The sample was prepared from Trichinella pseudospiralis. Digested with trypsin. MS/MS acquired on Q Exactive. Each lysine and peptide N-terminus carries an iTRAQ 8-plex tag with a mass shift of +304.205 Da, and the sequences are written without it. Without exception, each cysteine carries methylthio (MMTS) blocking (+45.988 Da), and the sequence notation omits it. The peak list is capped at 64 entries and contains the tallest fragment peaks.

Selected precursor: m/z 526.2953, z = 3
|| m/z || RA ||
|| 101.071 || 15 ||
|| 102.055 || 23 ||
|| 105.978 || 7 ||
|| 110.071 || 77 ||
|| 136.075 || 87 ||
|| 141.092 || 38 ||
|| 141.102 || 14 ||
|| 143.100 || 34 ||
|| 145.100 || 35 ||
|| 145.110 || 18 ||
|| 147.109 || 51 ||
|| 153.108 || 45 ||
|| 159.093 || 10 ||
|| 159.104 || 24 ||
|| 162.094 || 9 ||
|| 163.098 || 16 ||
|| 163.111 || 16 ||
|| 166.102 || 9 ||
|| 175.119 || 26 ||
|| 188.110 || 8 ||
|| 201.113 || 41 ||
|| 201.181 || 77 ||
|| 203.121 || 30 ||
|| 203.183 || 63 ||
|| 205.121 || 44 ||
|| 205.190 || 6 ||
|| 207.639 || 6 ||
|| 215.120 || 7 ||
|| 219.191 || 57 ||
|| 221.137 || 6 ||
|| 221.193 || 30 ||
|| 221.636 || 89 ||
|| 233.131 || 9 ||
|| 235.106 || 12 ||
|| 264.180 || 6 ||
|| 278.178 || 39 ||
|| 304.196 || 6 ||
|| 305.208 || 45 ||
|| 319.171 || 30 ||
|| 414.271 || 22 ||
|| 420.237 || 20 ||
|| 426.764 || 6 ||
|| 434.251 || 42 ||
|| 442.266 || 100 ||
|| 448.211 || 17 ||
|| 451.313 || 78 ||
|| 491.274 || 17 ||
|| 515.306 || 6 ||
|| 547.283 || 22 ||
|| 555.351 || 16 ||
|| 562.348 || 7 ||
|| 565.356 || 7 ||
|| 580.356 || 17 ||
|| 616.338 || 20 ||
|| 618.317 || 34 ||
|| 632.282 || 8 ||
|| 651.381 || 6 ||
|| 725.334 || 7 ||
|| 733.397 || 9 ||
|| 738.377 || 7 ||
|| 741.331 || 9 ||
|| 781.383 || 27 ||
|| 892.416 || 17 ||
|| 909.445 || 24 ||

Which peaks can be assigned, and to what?
175.119  y1 +R
319.171  y3 +GS
448.211  y4 +E
547.283  y5 +V
618.317  y6 +A
781.383  y7 +Y
909.445  y8 +Q
442.266  b1 +H
221.636  b1 2+
555.351  b2 +L
278.178  b2 2+
892.416  y8-NH3
414.271  a1
101.071  Q immonium
102.055  E immonium
110.071  H immonium
136.075  Y immonium
305.208  tag ion

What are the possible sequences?
HLLQYAVEGSR, 99%

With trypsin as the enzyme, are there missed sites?
The peptide contains none.

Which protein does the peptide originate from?
Uncharacterized protein (T4B_3451, A0A0V1IHH8), residues 316 to 326 (shared; other genes: 4).